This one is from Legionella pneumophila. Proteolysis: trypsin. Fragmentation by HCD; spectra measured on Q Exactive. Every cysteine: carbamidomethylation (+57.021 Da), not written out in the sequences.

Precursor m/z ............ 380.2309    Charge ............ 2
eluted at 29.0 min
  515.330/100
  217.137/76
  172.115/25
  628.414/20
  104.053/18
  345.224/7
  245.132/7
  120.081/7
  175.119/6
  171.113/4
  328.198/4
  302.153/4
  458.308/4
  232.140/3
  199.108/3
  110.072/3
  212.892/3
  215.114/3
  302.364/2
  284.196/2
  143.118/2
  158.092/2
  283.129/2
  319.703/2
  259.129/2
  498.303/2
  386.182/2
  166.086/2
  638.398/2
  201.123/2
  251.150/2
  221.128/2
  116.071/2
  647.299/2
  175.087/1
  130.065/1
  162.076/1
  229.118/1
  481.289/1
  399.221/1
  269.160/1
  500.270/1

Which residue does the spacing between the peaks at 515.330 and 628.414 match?
Subtraction gives 113.084, which matches the residue mass of leucine or isoleucine (L/I) (113.084).

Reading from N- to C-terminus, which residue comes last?
That is arginine (R).

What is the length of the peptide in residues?
Length: 7 residues.

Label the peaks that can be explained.
515.330	y5
217.137	a2
628.414	y6
104.053	immonium M
345.224	y3
245.132	b2
175.119	y1
171.113	int IG
328.198	y3-NH3
302.153	b3
458.308	y4
232.140	y2
215.114	y2-NH3
284.196	int IGL
143.118	int IG-CO
158.092	y1-NH3
498.303	y5-NH3

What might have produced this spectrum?
MIGLLGR, probability 99%

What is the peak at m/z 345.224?
m/z 345.224 corresponds to y3, i.e. the last 3 residues (LGR), charge 1+.

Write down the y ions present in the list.
y1, y2, y3, y4, y5 and y6.